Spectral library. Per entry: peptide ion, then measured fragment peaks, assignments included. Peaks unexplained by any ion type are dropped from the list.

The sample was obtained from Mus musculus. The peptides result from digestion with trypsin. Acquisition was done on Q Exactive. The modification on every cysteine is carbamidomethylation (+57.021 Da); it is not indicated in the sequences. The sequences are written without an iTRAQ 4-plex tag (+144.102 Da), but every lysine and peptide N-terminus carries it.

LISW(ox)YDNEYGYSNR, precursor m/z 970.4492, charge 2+
[
peak 112.087 / 8 = immonium R-NH3
peak 136.076 / 43 = immonium Y
peak 145.109 / 100 = cleaved tag
peak 158.092 / 10 = y1-NH3
peak 175.119 / 53 = y1
peak 230.198 / 45 = a1
peak 258.193 / 89 = b1
peak 272.135 / 12 = y2-NH3
peak 289.162 / 5 = y2
peak 343.282 / 10 = a2
peak 359.167 / 12 = y3-NH3
peak 371.277 / 15 = b2
peak 376.193 / 12 = y3
peak 440.300 / 24 = b3-H2O
peak 458.311 / 11 = b3
peak 522.181 / 8 = internal YDNE
peak 539.256 / 10 = y4
peak 596.277 / 21 = y5
peak 642.372 / 11 = b4-H2O
peak 660.383 / 12 = b4
peak 759.342 / 45 = y6
peak 888.384 / 11 = y7
peak 985.399 / 16 = y8-NH3
peak 1002.427 / 63 = y8
peak 1117.451 / 21 = y9
peak 1263.484 / 9 = y10-NH3
peak 1280.520 / 15 = y10
peak 1464.579 / 8 = y11-H2O
peak 1569.626 / 19 = y12
peak 1682.700 / 11 = y13
]
Match confidence: very likely, 90%